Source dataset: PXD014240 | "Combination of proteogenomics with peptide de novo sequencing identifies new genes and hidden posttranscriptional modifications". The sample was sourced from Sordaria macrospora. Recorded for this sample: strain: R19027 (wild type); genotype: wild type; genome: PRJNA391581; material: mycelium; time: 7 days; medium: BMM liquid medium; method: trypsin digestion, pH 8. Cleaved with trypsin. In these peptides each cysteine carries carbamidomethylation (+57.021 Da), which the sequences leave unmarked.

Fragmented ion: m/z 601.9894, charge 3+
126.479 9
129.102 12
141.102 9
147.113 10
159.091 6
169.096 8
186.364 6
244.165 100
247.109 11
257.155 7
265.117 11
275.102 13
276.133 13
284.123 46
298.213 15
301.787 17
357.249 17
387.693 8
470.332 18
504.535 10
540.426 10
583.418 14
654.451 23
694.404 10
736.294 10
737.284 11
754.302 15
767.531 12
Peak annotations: 147.113 y1, 244.165 y2, 357.249 y3, 470.332 y4, 583.418 y5, 654.451 y6, 767.531 y7, 754.302 b6, 129.102 y1-H2O, 275.102 b2-H2O, 736.294 b6-H2O, 737.284 b6-NH3, 265.117 a2, 141.102 internal AP-CO, 169.096 internal AP, 276.133 internal FQ, 284.123 internal PAD, 298.213 internal LAI
Interpretation: EYDFQAPADLAILLPK, probability 99%
Chemical formula: C85H130N18O25; Monoisotopic mass: 1802.9455 Da; Precursor error: +0.5 ppm; Intensity explained: 79%; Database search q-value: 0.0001; Protein: Clustered mitochondria protein homolog (CLU1, A0A8S8ZTN5); Position in protein: 110-125; Taxon: Sordaria macrospora; Order not shown by the fragments: E1-A6, P7-D9